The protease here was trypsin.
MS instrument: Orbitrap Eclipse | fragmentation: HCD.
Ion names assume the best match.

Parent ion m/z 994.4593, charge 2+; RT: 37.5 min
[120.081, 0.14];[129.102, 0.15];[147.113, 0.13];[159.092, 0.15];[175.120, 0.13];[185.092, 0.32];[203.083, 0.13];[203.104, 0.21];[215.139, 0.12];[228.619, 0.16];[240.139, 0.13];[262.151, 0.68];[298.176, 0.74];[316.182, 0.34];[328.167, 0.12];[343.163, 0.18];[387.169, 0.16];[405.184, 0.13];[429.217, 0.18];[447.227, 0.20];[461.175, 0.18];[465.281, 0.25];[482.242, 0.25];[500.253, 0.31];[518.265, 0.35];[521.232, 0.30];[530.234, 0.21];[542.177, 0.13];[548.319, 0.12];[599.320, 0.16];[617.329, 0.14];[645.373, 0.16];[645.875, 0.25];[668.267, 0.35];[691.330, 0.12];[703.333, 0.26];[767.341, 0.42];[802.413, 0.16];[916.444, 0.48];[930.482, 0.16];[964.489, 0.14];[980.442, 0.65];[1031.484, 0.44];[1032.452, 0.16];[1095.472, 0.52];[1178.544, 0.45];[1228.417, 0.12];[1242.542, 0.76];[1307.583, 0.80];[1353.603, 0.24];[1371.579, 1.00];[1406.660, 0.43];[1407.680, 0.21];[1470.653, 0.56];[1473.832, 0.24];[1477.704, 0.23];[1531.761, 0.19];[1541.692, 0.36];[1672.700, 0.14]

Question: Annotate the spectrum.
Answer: 175.120 is y1 +R | 262.151 is y2 +S | 521.232 is y5 +GSD | 668.267 is y6 +M[+15.9949] | 767.341 is y7 +V | 980.442 is y10 +GGV | 1095.472 is y11 +D | 1242.542 is y12 +F | 1371.579 is y13 +E | 1470.653 is y14 +V | 1541.692 is y15 +A | 203.104 is b2 +TT | 316.182 is b3 +I | 447.227 is b4 +M | 518.265 is b5 +A | 617.329 is b6 +V | 703.333 is y7-64 | 916.444 is y10-64 | 1178.544 is y12-64 | 1307.583 is y13-64 | 1406.660 is y14-64 | 185.092 is b2-18 | 298.176 is b3-18 | 429.217 is b4-18 | 500.253 is b5-18 | 599.320 is b6-18 | 203.083 is int MA | 215.139 is int TI | 120.081 is imm F

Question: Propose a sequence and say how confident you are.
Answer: TTIMAVEFDGGVVM[+15.9949]GSDSR
Reliability: 99%

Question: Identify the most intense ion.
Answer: The annotation at m/z 1371.579 is y13, which stands for the last 13 residues (EFDGGVVMGSDSR), charge 1+.

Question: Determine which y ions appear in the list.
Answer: y1, y2, y5, y6, y7, y10, y11, y12, y13, y14 and y15.

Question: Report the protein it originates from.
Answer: Proteasome subunit beta type-9 (PSMB9, P28065), residues 21 to 39.